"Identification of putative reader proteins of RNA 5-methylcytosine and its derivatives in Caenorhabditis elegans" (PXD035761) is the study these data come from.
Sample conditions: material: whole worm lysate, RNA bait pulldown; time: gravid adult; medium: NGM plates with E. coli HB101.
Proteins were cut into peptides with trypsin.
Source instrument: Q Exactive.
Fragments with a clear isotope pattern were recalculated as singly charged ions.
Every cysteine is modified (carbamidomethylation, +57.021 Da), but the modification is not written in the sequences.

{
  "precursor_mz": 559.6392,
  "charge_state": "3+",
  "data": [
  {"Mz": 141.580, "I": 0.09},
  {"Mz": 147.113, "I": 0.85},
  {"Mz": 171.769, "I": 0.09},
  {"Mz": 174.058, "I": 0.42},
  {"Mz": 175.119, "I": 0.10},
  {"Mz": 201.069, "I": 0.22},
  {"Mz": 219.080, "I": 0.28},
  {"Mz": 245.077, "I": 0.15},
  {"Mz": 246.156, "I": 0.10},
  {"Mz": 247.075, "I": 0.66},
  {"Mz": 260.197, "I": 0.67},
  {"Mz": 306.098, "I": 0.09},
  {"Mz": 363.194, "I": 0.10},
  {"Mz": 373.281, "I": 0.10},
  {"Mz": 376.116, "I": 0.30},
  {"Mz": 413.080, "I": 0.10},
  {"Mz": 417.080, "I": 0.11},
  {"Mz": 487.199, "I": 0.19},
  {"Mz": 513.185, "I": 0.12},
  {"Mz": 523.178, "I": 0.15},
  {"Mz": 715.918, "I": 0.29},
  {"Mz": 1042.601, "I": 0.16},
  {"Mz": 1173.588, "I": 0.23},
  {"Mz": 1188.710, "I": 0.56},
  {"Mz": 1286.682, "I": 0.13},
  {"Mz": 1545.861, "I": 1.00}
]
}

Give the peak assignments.
y14 (1545.86); y1 (147.11); y2 (260.20); b2 (247.08); y11 (1188.71); b3 (376.12); y13^2 (715.92); a2 (219.08); internal-DE (245.08); y3 (373.28)

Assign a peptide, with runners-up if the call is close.
MDELGLFRGDAVILK
Estimated probability: 0.99
Other contenders: none in contention

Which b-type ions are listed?
b2 and b3.

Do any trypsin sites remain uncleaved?
Missed cleavage count: 1; located after R8.

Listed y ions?
y1, y2, y3, y11, y13 and y14.

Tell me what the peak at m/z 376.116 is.
The peak at m/z 376.116 is assigned to b3, which represents the first 3 residues (MDE), charge 1+.